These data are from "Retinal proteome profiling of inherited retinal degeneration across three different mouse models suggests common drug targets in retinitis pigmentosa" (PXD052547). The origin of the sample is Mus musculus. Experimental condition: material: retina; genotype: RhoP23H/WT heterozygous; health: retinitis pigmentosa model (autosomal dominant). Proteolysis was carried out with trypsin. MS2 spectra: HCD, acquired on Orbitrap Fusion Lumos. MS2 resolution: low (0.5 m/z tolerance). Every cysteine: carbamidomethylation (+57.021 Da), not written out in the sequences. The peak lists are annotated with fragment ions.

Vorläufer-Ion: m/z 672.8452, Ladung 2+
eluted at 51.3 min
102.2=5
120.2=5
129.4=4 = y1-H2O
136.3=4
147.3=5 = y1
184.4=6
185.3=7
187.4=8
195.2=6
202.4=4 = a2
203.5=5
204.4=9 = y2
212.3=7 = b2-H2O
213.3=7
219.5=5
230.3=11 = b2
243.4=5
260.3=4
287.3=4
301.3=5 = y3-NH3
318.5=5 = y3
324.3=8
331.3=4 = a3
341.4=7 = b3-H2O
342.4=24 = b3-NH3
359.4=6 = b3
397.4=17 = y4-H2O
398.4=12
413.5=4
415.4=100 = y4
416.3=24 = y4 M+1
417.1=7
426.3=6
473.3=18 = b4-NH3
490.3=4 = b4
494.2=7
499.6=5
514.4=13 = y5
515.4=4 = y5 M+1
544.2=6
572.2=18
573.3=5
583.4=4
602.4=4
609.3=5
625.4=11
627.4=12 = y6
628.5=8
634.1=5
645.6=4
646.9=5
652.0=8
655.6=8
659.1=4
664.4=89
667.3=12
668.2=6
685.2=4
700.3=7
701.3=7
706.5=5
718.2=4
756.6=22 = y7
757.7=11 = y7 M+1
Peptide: QTEMVELVPNGK
P(correct): 0.99
Calculated mass: 1343.6755 Da; Mass error: +0.3 ppm; Intensity explained: 48%; Bonds covered: 10 of 11; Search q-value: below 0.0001; From protein: Sodium-coupled neutral amino acid transporter 3 (Slc38a3, Q9DCP2); Measured neutral mass: 1343.676 Da; Order not fixed by the main ion series: Q1-T2